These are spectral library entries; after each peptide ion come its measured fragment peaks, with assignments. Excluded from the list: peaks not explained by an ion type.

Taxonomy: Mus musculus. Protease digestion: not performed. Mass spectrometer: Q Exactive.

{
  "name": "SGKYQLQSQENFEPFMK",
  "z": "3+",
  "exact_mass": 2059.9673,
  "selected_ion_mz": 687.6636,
  "peaks": [[101.071, 20, "imm Q"], [129.102, 87, "y_1-H2O"], [130.086, 16, "y_1-NH3"], [136.075, 77, "imm Y"], [147.113, 18, "y_1"], [278.153, 20, "y_2"], [522.273, 100, "y_4"], [564.275, 19, "b_5"], [651.314, 18, "y_5"], [677.361, 25, "b_6"], [798.383, 21, "y_6"], [912.427, 18, "y_7"], [1041.466, 27, "y_8"]]
}
Probability correct: 99%

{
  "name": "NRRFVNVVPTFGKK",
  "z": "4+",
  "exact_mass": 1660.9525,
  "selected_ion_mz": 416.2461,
  "peaks": [[129.102, 41, "y_1-H2O"], [130.086, 2, "y_1-NH3"], [147.113, 2, "y_1"], [186.123, 6, "GK internal"], [275.206, 2, "y_2"], [332.228, 2, "y_3"], [339.203, 2, "y_6(2+)"], [479.295, 17, "y_4"], [580.346, 3, "y_5"], [677.400, 18, "y_6"], [787.431, 69, "b_6"], [858.506, 100, "y_8-NH3"], [886.498, 74, "b_7"], [985.565, 39, "b_8"]]
}
Probability correct: 99%